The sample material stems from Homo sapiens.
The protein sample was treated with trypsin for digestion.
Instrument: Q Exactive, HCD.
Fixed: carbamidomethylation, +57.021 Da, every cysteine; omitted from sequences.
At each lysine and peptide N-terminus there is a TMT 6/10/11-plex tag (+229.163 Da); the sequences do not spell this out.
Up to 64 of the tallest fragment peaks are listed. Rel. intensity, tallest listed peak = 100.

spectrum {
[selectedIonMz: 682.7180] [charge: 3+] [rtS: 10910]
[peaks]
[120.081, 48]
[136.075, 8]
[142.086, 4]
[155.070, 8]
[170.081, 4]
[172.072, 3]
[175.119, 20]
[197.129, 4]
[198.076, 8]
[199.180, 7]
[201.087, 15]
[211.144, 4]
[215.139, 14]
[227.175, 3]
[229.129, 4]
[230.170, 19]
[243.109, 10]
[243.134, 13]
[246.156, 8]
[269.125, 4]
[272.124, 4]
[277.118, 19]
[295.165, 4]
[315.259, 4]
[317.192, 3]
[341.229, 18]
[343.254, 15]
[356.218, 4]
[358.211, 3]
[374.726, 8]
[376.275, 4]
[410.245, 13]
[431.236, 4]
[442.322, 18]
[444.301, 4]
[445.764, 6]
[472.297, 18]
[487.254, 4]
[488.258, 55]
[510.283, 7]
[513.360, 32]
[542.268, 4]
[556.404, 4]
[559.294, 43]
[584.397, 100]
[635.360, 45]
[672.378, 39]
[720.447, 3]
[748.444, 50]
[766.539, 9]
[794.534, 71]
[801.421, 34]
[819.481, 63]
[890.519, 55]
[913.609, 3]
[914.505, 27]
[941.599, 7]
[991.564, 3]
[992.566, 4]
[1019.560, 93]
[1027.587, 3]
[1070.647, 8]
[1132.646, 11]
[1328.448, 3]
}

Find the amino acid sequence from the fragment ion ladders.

The precursor ion (m/z 682.7180, charge 3+) has a neutral mass of 2045.132 Da.

Take water plus a proton (19.018) as the start and read the y series from the C-terminus:
y1 175.119: +156.101 = R
y2 246.156: +71.037 = A
y3 317.192: +71.036 = A
y4 431.236: +114.044 = N
y5 488.258: +57.022 = G
y6 559.294: +71.036 = A
y7 672.378: +113.084 = L/I
y8 801.421: +129.043 = E
y9 914.505: +113.084 = L/I
y10 1027.587: +113.082 = L/I
From the last y ion up to MH+: 1018.55 = a stretch of undetermined residues

b ladder as read from the N-terminus, with a proton (1.007) as the base:
b1 343.254: +342.247 = L/I with the terminal +229.16
b2 472.297: +129.043 = E
b3 635.360: +163.063 = Y
b4 748.444: +113.084 = L/I
b5 819.481: +71.037 = A
b6 890.519: +71.038 = A
b7 1019.560: +129.041 = E
b8 1132.646: +113.086 = L/I

Assigned peptide IEYLAAEILELAGNAAR, theoretical mass 2045.136 Da. Telling L from I takes more than these masses.

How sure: 0.99
Peak labels: y1 +R = 175.119; y2 +A = 246.156; y3 +A = 317.192; y4 +N = 431.236; y5 +G = 488.258; y6 +A = 559.294; y7 +L = 672.378; y8 +E = 801.421; y9 +L = 914.505; y10 +I = 1027.587; b1 +I = 343.254; b2 +E = 472.297; b3 +Y = 635.360; b4 +L = 748.444; b5 +A = 819.481; b6 +A = 890.519; b7 +E = 1019.560; b8 +I = 1132.646; y2-NH3 = 229.129; y6-NH3 = 542.268; a1 = 315.259; a2 = 444.301; a4 = 720.447; a7 = 991.564; internal GN = 172.072; internal IL-CO = 199.180; internal AE = 201.087; internal EI-CO = 215.139; internal IL = 227.175; internal AGN = 243.109; internal EI = 243.134; internal AAE = 272.124; internal EIL = 356.218; imm Y = 136.075; whole tag = 230.170; a7 13C = 992.566